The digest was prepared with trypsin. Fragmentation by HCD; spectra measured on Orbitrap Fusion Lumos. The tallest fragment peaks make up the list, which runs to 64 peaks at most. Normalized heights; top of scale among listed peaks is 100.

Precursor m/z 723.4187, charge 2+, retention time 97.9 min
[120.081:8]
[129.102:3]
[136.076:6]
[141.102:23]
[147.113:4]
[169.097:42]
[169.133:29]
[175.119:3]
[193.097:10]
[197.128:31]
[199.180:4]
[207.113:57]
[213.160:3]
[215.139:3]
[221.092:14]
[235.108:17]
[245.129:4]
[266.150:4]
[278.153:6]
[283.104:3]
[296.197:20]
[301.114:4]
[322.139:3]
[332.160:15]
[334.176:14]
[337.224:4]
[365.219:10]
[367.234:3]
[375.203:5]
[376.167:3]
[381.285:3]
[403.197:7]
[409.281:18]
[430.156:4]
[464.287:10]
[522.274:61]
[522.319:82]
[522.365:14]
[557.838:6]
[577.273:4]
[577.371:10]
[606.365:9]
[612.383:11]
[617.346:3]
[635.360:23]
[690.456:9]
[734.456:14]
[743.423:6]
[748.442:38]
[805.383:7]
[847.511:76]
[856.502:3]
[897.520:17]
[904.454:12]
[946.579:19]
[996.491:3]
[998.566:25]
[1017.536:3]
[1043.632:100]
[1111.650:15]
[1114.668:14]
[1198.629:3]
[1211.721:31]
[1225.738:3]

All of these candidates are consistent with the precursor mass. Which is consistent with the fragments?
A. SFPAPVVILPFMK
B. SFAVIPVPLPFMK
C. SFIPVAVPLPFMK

Best fit: A
Matches among the b and y ions: 16 for A, 7 for B and 7 for C.

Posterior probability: 99%
Annotated peaks: 147.11 y1, 278.15 y2, 522.27 y4, 635.36 y5, 748.44 y6, 847.51 y7, 946.58 y8, 1043.63 y9, 522.32 y9²⁺, 1114.67 y10, 557.84 y10²⁺, 1211.72 y11, 606.37 y11²⁺, 235.11 b2, 332.16 b3, 403.20 b4, 129.10 y1-H2O, 207.11 a2, 375.20 a4, 141.10 internal PA-CO, 169.10 internal PA, 169.13 internal PV-CO, 197.13 internal PV, 213.16 internal VI, 245.13 internal FP, 266.15 internal PAP, 296.20 internal PVV, 365.22 internal PAPV, 367.23 internal APVV, 376.17 internal PFM, 409.28 internal PVVI, 464.29 internal PAPVV, 522.37 internal PVVIL, 577.37 internal PAPVVI, 120.08 Imm-F